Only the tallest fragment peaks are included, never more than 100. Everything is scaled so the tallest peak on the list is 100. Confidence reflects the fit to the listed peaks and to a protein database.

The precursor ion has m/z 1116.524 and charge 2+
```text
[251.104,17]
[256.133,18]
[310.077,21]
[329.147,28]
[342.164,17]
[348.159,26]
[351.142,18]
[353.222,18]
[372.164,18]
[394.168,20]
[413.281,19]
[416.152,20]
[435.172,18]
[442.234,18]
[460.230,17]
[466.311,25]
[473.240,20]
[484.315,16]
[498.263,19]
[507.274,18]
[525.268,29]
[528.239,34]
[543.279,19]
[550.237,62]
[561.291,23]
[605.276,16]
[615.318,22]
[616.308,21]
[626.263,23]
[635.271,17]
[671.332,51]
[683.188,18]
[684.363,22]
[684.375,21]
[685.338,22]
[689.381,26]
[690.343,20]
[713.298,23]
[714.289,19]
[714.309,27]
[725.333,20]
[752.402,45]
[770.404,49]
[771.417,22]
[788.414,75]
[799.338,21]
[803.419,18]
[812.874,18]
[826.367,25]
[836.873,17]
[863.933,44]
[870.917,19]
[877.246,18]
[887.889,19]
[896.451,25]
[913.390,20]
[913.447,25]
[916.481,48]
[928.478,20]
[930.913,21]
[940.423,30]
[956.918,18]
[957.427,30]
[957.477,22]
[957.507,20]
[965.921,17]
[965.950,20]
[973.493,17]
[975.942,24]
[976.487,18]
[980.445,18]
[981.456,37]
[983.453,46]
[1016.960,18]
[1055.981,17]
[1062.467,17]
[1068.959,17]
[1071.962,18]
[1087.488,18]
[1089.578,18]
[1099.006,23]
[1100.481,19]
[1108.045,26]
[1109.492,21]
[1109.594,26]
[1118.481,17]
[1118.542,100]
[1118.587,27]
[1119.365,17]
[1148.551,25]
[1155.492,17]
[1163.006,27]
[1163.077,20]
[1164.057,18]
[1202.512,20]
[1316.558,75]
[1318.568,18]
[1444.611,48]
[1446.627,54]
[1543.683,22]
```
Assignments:
550.237 y4
713.298 y5 +Y
826.367 y6 +L
940.423 y7 +N
1087.488 y8 +F
1202.512 y9 +D
1316.558 y11 +GG
1444.611 y12 +Q
1543.683 y13 +V
965.921 y17(2+)
561.291 b6
788.414 b8 +QV
916.481 b9 +Q
973.493 b10 +G
714.289 y12-17(2+)
956.918 y17-18(2+)
957.427 y17-17(2+)
442.234 b5-18
543.279 b6-18
671.332 b7-18
770.404 b8-18
Peptide call: TISASTQVQGGDFNLYEN(deam)MR (75%)
Measured neutral mass: 2231.033 Da

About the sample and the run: The biological source of the sample is Homo sapiens. Conditions of this sample: material: cerebral cortex; clinical group: Alzheimer disease; extract: sarkosyl-insoluble fraction. The digestion used trypsin. Analysis was carried out on timsTOF Pro.